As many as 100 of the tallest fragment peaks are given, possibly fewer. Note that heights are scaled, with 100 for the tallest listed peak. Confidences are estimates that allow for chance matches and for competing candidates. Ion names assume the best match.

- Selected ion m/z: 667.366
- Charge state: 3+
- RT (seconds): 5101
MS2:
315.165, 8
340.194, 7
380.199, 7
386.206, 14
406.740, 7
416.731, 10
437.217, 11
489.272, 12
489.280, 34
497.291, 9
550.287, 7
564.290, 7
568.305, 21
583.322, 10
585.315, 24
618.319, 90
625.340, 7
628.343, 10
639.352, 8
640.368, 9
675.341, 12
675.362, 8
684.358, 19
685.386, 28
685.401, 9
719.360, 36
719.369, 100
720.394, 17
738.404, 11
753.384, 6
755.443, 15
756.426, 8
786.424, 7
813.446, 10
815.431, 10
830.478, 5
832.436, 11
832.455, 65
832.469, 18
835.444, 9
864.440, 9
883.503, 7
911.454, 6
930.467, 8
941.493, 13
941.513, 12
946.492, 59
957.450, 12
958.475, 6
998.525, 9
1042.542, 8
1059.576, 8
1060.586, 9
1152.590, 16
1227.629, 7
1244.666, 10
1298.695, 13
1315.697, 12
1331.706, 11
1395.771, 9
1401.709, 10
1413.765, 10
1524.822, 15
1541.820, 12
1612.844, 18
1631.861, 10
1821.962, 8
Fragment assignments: 489.280 y4; 618.319 y5 +E; 719.369 y6 +T; 832.455 y7 +L; 416.731 y7(2+); 946.492 y8 +N; 1059.576 y9 +L; 1244.666 y11 +GQ; 1315.697 y12 +A; 815.431 y15(2+) +SQV; 685.386 b7; 756.426 b8 +A; 813.446 b9 +G; 941.513 b10 +Q; 1042.542 y9-NH3; 585.315 y10-H2O(2+); 1227.629 y11-NH3; 1524.822 y14-H2O; 1612.844 y15-NH3; 568.305 b6-H2O; 738.404 b8-H2O; 315.165 internal SQV; 386.206 internal SQVA; 1060.586 y9 13C
Possible sequences:
- GLSLSQVAGQLNLTENSLR	99%
Chemical formula: C84H146N26O30; Monoisotopic mass: 1999.0698 Da; Matched intensity: 57%; Cleavages seen: 10 of 18; Precursor neutral mass: 1999.076 Da; Order taken from the database: G1-L4, S5-V7, N16-R19

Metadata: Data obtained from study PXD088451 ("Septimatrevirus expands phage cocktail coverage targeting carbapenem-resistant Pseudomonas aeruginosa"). Septimatrevirus and Pbunavirus phages were isolated and characterized for host range against carbapenem-resistant Pseudomonas aeruginosa, cytotoxicity and cocktail stability. Proteomics was used to characterize a purified phage preparation (virion proteins); a single run is deposited. Protease for the digest: trypsin. Instrument = timsTOF HT.